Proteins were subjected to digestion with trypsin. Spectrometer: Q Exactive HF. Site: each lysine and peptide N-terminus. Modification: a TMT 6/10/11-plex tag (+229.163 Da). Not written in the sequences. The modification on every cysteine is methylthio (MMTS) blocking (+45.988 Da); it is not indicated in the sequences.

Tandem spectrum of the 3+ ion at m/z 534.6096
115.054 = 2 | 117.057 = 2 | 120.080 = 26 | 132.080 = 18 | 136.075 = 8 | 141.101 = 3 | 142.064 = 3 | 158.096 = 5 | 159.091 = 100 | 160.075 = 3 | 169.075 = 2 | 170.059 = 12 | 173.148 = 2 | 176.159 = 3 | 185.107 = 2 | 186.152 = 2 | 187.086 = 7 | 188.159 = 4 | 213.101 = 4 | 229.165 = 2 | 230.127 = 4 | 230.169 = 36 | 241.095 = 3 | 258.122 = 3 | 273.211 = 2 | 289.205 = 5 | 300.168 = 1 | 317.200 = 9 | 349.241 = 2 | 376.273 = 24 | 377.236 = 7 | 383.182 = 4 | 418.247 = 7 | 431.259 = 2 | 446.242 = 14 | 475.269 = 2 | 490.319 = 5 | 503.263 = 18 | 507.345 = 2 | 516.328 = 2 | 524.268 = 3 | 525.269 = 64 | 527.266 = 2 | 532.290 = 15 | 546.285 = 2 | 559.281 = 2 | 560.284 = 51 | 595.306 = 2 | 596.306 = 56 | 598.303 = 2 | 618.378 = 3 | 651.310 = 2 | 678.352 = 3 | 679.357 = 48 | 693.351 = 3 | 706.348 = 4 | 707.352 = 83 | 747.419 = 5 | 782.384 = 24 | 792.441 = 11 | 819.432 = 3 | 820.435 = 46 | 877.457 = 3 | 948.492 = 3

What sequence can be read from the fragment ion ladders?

Precursor neutral mass is 1600.807 Da (m/z 534.6096, charge state 3+).

For the y series, read from the C-terminus and start from water plus a proton (19.018):
y1 376.273: +357.255 = K(+229.16)
y2 525.269: +148.996 = C(+45.99)
y3 596.306: +71.037 = A
y4 782.384: +186.078 = W
Delta (MH+ - last y): 819.43 = an unassigned stretch

b series | from N-terminus | start H+ (1.007):
b1 317.200: +316.193 = S with the terminal +229.16
b2 446.242: +129.042 = E
b3 503.263: +57.021 = G
b4 560.284: +57.021 = G
b5 707.352: +147.068 = F
b6 820.435: +113.083 = L/I

The peptide that matches is SEGGFIWACK, with a calculated mass of 1600.815 Da. The mass differences alone cannot distinguish L from I.

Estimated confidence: 99%
What each peak is:
- y1+, 376.27
- y2+, 525.27
- y3+, 596.31
- y4+, 782.38
- b1+, 317.20
- b2+, 446.24
- b3+, 503.26
- b4+, 560.28
- b5+, 707.35
- b6+, 820.44
- y4-NH3++, 383.18
- a1+, 289.21
- a2+, 418.25
- a3+, 475.27
- a4+, 532.29
- a5+, 679.36
- a6+, 792.44
- internal WA-CO, 230.13
- internal WA, 258.12
- internal IW, 300.17
- imm. F, 120.08
- imm. W, 159.09
- whole tag, 230.17